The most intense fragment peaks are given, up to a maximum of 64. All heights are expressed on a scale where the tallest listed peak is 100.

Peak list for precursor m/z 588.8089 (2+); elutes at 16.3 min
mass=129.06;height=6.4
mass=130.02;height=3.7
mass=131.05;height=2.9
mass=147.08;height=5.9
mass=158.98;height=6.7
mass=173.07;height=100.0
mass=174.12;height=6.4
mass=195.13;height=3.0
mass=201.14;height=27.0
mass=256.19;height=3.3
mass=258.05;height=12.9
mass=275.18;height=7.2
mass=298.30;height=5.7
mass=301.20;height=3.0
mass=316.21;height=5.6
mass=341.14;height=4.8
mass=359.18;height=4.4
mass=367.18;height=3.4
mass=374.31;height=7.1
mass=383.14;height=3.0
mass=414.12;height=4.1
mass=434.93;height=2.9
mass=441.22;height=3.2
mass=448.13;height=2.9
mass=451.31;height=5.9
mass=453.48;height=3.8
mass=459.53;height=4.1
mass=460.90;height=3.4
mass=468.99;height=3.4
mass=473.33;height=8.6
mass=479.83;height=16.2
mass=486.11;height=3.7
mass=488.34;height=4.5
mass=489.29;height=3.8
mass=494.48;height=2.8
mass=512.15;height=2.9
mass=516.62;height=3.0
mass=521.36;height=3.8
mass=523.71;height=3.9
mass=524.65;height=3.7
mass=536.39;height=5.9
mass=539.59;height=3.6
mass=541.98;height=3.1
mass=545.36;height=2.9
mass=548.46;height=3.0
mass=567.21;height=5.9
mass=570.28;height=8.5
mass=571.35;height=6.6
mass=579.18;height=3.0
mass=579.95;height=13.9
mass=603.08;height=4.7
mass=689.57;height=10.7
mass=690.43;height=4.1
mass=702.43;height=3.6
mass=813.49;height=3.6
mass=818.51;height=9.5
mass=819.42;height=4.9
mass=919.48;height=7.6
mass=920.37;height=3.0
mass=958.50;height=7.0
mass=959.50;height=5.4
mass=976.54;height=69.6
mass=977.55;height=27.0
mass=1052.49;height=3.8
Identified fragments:
147.08 → y1
275.18 → y2
374.31 → y3
473.33 → y4
689.57 → y6
818.51 → y7
919.48 → y8
976.54 → y9
201.14 → b2
258.05 → b3
359.18 → b4
488.34 → b5
570.28 → y5-H2O
958.50 → y9-H2O
479.83 → y9-H2O^2+
341.14 → b4-H2O
173.07 → a2
579.95 → precursor-H2O^2+
690.43 → y6 M+1
819.42 → y7 M+1
920.37 → y8 M+1
977.55 → y9 M+1
Proposed sequence: SIGTETDVVQK [0.99]
Chemical formula: C49H85N13O20
Error: -0.1 ppm
Intensity explained: 68%
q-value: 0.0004
Organism: Nitratidesulfovibrio vulgaris
Order not shown by the fragments: S1-I2, T6-D7

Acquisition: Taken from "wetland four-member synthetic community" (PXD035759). Cell pellets lysed in SDS/DTT buffer at 60 °C, TCA/acetone precipitation, filter-aided sample preparation with Trypsin/LysC digestion; 2D-LC-MS/MS, label-free, on an Orbitrap instrument. Recorded for this sample: organism: Ruminiclostridium cellulolyticum + Desulfovibrio vulgaris + Methanospirillum hungatei + Methanosaeta concilii; strain: H10 + Hildenborough + JF-1 + GP6; material: cells (quad-culture cell pellet); medium: modified VM medium with 10 g/L cellulose. Digestion enzyme: trypsin. Which instrument and fragmentation? LTQ Orbitrap Elite and HCD. The fragment scans are low resolution (about ±0.5 m/z).